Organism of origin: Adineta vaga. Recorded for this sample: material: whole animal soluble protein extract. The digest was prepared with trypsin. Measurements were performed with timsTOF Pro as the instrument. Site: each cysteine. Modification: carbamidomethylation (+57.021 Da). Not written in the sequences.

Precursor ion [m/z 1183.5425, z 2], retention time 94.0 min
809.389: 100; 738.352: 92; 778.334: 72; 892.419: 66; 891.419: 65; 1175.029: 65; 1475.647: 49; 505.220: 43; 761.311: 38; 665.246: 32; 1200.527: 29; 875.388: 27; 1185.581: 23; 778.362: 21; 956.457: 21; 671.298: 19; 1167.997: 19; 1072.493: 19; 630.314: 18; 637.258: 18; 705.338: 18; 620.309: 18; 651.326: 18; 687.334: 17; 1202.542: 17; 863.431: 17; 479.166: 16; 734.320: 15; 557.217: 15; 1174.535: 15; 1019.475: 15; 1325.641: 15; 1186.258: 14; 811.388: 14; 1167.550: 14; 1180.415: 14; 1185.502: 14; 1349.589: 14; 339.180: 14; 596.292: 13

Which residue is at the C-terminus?
Arginine [R].

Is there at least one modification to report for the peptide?
No modification to report.

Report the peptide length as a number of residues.
It contains 19 residues.

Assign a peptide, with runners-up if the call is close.
FGWNCLIQFEDFASQNAYR, probability 99%

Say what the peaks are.
505.220 b4; 637.258 a5; 651.326 y5; 665.246 b5; 738.352 y6; 761.311 b6-17; 778.334 b6; 809.389 y7; 891.419 b7; 892.419 b7+i; 956.457 y8; 1019.475 b8; 1072.493 y17-18(2+); 1174.535 precursor-18(2+); 1175.029 precursor-17(2+); 1200.527 y10; 1475.647 y12

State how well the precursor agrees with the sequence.
Expected m/z 1183.5366; deviation +5.0 ppm.